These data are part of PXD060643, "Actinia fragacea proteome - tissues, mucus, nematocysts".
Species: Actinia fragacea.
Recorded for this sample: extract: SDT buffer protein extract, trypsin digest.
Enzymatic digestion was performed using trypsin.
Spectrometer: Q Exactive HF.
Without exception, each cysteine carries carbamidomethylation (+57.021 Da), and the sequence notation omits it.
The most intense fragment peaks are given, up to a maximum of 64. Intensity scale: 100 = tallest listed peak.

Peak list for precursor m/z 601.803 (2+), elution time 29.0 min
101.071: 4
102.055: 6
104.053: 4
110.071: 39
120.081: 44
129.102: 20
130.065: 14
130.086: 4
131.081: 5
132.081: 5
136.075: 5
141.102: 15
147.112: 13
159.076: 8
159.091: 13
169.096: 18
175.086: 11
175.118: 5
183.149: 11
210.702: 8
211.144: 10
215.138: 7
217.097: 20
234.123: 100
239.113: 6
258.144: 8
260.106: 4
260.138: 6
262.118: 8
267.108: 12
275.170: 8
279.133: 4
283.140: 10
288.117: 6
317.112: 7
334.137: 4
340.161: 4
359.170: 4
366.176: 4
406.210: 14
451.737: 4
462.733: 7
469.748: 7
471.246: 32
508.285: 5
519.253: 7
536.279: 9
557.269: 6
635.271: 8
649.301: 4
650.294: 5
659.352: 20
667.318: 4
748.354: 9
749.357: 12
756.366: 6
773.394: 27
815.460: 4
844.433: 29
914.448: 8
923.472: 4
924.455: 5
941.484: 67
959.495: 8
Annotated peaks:
234.123  a2
941.484  y9
120.081  F immonium
471.246  y9++
844.433  y8
773.394  y7
659.352  y6
129.102  y1-H2O
169.096  internal PA
141.102  internal PA-CO
406.210  y3
147.112  y1
283.140  internal PAN
536.279  internal PANGPV
262.118  b2
258.144  y2-NH3
275.170  y2
462.733  y9-NH3++
756.366  y7-NH3
924.455  y9-NH3
104.053  M immonium
359.170  b3
340.161  internal PANG
101.071  Q immonium
130.086  y1-NH3
260.106  internal MQ
ID: NFPANGPVMQK
Probability correct: 99%
PTMs: none
Chemical formula: C53H83N15O15S
Explained intensity: 61%
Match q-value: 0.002
Observed mass: 1201.591 Da